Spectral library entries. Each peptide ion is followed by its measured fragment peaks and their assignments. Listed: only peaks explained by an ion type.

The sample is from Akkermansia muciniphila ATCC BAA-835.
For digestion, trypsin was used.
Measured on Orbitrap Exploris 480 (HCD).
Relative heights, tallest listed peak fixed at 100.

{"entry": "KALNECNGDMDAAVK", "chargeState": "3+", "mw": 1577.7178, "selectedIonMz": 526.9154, "mz": [102.055, 104.053, 129.102, 130.086, 147.113, 187.072, 200.140, 244.094, 246.181, 247.075, 258.108, 295.214, 313.224, 317.218, 318.114, 357.176, 388.255, 389.149, 410.241, 503.283, 539.283, 556.309, 634.323, 659.321, 749.350, 806.372, 903.390, 920.410, 928.382, 945.406], "I": [25, 50, 70, 26, 56, 9, 10, 9, 29, 9, 24, 8, 20, 25, 9, 18, 52, 15, 37, 100, 20, 52, 89, 30, 29, 38, 8, 21, 41, 20], "ion": ["Imm-E", "Imm-M", "y1-H2O", "y1-NH3", "y1", "int(DA)", "b2", "int(NE)", "y2", "int(DM)", "int(DAA)", "b3-H2O", "b3", "y3", "int(MDA)", "int(LNE)", "y4", "int(MDAA)", "b4-NH3", "y5", "b5-NH3", "b5", "y6", "b6", "y7", "y8", "y9-NH3", "y9", "b9-NH3", "b9"]}
Assignment confidence: 99%

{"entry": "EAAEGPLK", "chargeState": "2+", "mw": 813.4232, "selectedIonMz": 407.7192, "mz": [102.055, 129.102, 130.086, 147.113, 173.092, 183.076, 201.087, 254.114, 258.108, 260.197, 268.166, 357.252, 414.271, 525.302, 543.313, 596.340, 614.351, 685.390], "I": [31, 60, 16, 31, 36, 20, 29, 7, 6, 5, 5, 14, 100, 30, 48, 7, 64, 12], "ion": ["a1", "y1-H2O", "y1-NH3", "y1", "a2", "b2-H2O", "b2", "b3-H2O", "int(AEG)", "y2", "int(GPL)", "y3", "y4", "y5-H2O", "y5", "y6-H2O", "y6", "y7"]}
Assignment confidence: 99%

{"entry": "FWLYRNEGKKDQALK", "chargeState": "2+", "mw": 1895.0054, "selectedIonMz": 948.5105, "mz": [129.102, 147.113, 260.197, 306.160, 315.132, 331.234, 334.155, 441.282, 442.266, 447.238, 459.292, 556.312, 574.318, 661.858, 702.418, 766.402, 781.935, 783.400, 810.404, 818.914, 866.453, 866.943, 875.459, 880.444, 887.530, 939.509, 1009.489, 1066.509, 1130.616, 1194.603, 1322.696, 1437.728, 1565.789], "I": [9, 3, 4, 7, 4, 9, 15, 6, 7, 5, 27, 4, 17, 3, 10, 7, 5, 13, 7, 48, 8, 14, 100, 4, 9, 78, 16, 4, 5, 18, 16, 30, 5], "ion": ["y1-H2O", "y1", "y2", "a2", "int(DQA)", "y3", "b2", "y4-H2O", "y4-NH3", "b3", "y4", "y5-H2O", "y5", "b10²⁺", "y6", "b5", "y13²⁺", "b12²⁺", "b13-NH3²⁺", "b13²⁺", "b14-H2O²⁺", "b14-NH3²⁺", "b14²⁺", "b6", "y8", "p-H2O²⁺", "b7", "b8", "y10", "b9", "b10", "b11", "b12"]}
Assignment confidence: 99%

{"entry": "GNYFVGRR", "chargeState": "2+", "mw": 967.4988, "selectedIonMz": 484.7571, "mz": [112.087, 120.081, 136.076, 155.045, 172.072, 175.119, 307.139, 317.692, 318.109, 335.134, 371.214, 388.239, 390.710, 399.224, 447.735, 456.248, 465.172, 470.283, 475.751, 476.243, 482.203, 487.307, 617.353, 634.381, 780.412, 794.390, 797.439], "I": [28, 18, 100, 15, 92, 76, 11, 26, 8, 45, 50, 26, 10, 51, 7, 21, 7, 75, 22, 63, 10, 35, 72, 35, 34, 27, 9], "ion": ["Imm-R-NH3", "Imm-F", "Imm-Y", "b2-NH3", "b2", "y1", "a3", "y5²⁺", "b3-NH3", "b3", "y3-NH3", "y3", "y6-NH3²⁺", "y6²⁺", "y7-NH3²⁺", "y7²⁺", "b4-NH3", "y4-NH3", "p-H2O²⁺", "p-NH3²⁺", "b4", "y4", "y5-NH3", "y5", "y6-NH3", "b7", "y6"]}
Assignment confidence: 99%